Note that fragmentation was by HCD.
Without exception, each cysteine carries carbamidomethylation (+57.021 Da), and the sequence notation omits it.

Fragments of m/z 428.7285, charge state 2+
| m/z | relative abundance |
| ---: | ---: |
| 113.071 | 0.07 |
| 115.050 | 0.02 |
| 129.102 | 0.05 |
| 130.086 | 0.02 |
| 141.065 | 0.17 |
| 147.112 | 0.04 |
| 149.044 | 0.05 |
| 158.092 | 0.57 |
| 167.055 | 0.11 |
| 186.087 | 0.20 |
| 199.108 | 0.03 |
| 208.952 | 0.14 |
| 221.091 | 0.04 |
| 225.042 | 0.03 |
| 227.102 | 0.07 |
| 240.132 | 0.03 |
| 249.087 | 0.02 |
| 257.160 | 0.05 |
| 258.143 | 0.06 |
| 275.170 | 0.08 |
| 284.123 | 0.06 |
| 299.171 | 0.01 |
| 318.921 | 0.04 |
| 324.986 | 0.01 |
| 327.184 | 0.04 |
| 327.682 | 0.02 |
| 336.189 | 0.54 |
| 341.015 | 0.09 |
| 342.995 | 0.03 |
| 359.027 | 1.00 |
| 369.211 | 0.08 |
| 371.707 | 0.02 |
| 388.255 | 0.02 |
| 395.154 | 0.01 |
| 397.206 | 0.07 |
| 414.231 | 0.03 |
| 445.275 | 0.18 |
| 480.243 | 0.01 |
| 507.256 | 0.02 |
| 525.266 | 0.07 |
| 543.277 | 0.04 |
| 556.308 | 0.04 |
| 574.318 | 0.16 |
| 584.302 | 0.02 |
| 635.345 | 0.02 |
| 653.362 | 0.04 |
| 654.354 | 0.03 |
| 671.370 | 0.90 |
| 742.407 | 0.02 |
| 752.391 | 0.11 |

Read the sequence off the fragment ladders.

From precursor m/z 428.7285 and charge 2+, the neutral mass comes to 855.442 Da.

For the y series, read from the C-terminus and start from water plus a proton (19.018):
y1 147.112: +128.094 = K
y2 275.170: +128.058 = Q
y3 388.255: +113.085 = L/I
y4 445.275: +57.020 = G
y5 574.318: +129.043 = E
y6 671.370: +97.052 = P
y7 742.407: +71.037 = A
Delta (MH+ - last y): 114.04 = N

Result: NAPEGIQK, 855.445 Da (calculated). The ladders do not distinguish L from I.

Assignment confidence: 99%
Assigned peaks: 671.370 (y6), 158.092 (a2), 336.189 (y6(2+)), 186.087 (b2), 445.275 (y4), 574.318 (y5), 275.170 (y2), 397.206 (int(PEGI)), 227.102 (int(PE)), 525.266 (int(PEGIQ)), 284.123 (int(PEG)), 258.143 (y2-NH3), 129.102 (y1-H2O), 257.160 (y2-H2O), 147.112 (y1), 556.308 (y5-H2O), 653.362 (y6-H2O), 327.184 (y6-H2O(2+)), 199.108 (int(PE-CO)), 371.707 (y7(2+)), 742.407 (y7), 130.086 (y1-NH3), 388.255 (y3), 299.171 (int(GIQ)), 395.154 (b4-NH3)